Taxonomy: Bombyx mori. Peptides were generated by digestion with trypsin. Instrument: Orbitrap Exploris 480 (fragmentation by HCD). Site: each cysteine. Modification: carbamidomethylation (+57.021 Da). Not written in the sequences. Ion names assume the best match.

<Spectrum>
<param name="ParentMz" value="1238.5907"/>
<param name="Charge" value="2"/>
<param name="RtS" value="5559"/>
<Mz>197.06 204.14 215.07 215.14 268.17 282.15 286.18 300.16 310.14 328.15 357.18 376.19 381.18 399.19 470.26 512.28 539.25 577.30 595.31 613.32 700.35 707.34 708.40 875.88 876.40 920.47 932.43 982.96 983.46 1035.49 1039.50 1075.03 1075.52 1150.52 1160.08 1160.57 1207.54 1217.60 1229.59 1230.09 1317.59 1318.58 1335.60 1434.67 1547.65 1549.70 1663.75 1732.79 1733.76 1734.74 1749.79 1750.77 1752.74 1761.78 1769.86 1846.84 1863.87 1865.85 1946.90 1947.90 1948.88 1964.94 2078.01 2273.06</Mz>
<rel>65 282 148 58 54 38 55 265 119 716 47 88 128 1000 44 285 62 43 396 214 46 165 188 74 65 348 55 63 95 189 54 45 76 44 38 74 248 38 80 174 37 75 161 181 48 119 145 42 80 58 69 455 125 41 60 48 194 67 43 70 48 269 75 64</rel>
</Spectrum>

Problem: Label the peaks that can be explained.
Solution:
399.19,b4
328.15,b3
1750.77,y17
595.31,b6-H2O
920.47,y9
512.28,b5
204.14,y2
300.16,a3
1207.54,y12
613.32,b6
1863.87,y18
1035.49,y10
708.40,b7-H2O
1434.67,y14
1230.09,p-H2O^2+i
707.34,y7
1335.60,y13
215.07,b2
1663.75,y16
381.18,b4-H2O
1549.70,y15
310.14,b3-H2O
983.46,y19^2+i
376.19,y4
1733.76,y17-NH3
1229.59,p-H2O^2
1318.58,y13-NH3
2078.01,y20
1160.57,y23^2+i
1947.90,y19-H2O+i
197.06,b2-H2O
2273.06,b22
982.96,y19^2
539.25,y5
215.14,internal-LT
286.18,internal-ALT
932.43,y18^2
1039.50,y20^2
268.17,internal-ALT-H2O
1846.84,y18-NH3
1150.52,y11
1946.90,y19-H2O
1160.08,y23^2
1317.59,y13-H2O

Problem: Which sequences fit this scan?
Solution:
  [Acetyl]-DGLALTLSNDVQGDDGRPAYGDGK (confidence 90%)

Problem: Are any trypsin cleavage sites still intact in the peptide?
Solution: Zero missed sites.

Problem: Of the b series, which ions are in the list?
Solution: b2, b3, b4, b5, b6 and b22.

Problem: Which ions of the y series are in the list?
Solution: y2, y4, y5, y7, y9, y10, y11, y12, y13, y14, y15, y16, y17, y18, y19, y20 and y23.

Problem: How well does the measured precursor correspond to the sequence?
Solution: The expected m/z is 1238.5830, making the error +6.2 ppm.